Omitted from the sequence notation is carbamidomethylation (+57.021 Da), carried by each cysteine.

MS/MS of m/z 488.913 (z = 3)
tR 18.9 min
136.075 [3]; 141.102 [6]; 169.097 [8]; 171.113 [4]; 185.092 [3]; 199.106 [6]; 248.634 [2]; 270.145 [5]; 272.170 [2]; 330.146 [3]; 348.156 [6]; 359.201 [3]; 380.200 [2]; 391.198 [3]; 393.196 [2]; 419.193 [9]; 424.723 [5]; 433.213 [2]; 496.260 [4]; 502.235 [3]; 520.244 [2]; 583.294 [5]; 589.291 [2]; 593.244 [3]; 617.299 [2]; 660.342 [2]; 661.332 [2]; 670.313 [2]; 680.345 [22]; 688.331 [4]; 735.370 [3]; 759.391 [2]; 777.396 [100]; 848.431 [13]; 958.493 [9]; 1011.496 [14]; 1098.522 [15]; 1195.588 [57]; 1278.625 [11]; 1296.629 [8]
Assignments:
- 272.170: y2 +PR
- 359.201: y3 +S
- 496.260: y4 +H
- 248.634: y4++
- 583.294: y5 +S
- 680.345: y6 +P
- 777.396: y7 +P
- 848.431: y8 +A
- 424.723: y8++
- 1011.496: y9 +Y
- 1098.522: y10 +S
- 1195.588: y11 +P
- 1296.629: y12 +T
- 169.097: b2 +AP
- 270.145: b3 +T
- 617.299: b6 +PSY
- 688.331: b7 +A
- 759.391: y7-H2O
- 380.200: y7-H2O++
- 589.291: y11-H2O++
- 1278.625: y12-H2O
- 670.313: b7-H2O
- 141.102: a2
- 171.113: internal PT-CO
- 185.092: internal PS
- 199.106: internal PT
- 330.146: internal PSY-H2O
- 348.156: internal PSY
- 419.193: internal PSYA
- 136.075: Y immonium
Peptide call: APTPSYAPPSHSPR
Confidence: 99%
Calculated mass: 1463.7157 Da
Matched intensity: 92%
Stretches of unproven order: A1-P2, P13-R14

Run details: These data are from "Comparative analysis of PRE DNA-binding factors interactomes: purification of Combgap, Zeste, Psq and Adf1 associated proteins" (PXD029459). The material is from Drosophila melanogaster. Affinity purification coupled to mass spectrometry was used to identify proteins associated with four Polycomb Response Element DNA-binding factors (Combgap, Psq, Zeste and Adf1) in Drosophila. Nuclear extracts from S2 cells were immunoprecipitated with polyclonal antibodies against each factor or with non-immune rabbit IgG as a control, each in triplicate. Sample details: strain: S2 cells; material: nuclear extract; extract: immunoprecipitation eluate. Cleavage enzyme: trypsin. Acquisition instrument: Orbitrap Fusion Lumos.